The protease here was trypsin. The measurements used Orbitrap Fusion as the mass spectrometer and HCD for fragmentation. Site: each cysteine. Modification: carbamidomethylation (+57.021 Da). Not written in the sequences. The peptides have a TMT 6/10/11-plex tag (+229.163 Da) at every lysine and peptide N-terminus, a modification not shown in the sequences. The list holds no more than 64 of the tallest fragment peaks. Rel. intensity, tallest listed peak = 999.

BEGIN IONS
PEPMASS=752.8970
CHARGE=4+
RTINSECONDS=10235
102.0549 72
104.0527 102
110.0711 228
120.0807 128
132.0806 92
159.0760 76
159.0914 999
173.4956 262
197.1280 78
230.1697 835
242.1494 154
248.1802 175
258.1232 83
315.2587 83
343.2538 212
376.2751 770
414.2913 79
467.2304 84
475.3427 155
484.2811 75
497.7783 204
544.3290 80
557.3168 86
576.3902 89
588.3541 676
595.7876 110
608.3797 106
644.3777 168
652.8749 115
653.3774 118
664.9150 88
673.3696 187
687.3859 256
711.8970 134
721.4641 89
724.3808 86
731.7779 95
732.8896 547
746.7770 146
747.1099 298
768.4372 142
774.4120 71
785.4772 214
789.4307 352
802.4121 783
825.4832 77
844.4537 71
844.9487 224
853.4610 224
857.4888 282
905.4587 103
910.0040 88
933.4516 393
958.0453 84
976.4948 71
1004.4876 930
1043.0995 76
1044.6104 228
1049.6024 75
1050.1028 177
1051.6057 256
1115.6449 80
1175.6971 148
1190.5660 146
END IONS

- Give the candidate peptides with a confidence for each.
  IGGSEEMAWLQICEPTEKDK
Confidence in the match: confident
Alternatives: none

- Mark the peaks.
  imm(E) = 102.0549, imm(M) = 104.0527, imm(W) = 159.0914, tag ion = 230.1697, internal LQ = 242.1494, internal AW = 258.1232, a1 = 315.2587, b1 = 343.2538, y1 = 376.2751, b4 = 544.3290, y6²⁺ = 588.3541, y7²⁺ = 652.8749, y7²⁺+i = 653.3774, b5 = 673.3696, y8-NH3²⁺ = 724.3808, y8²⁺ = 732.8896, a6 = 774.4120, y9²⁺ = 789.4307, b6 = 802.4121, y10-H2O²⁺ = 844.4537, y10-NH3²⁺ = 844.9487, y10²⁺ = 853.4610, a7 = 905.4587, y11²⁺ = 910.0040, b7 = 933.4516, a8 = 976.4948, b8 = 1004.4876, y6 = 1175.6971, b9 = 1190.5660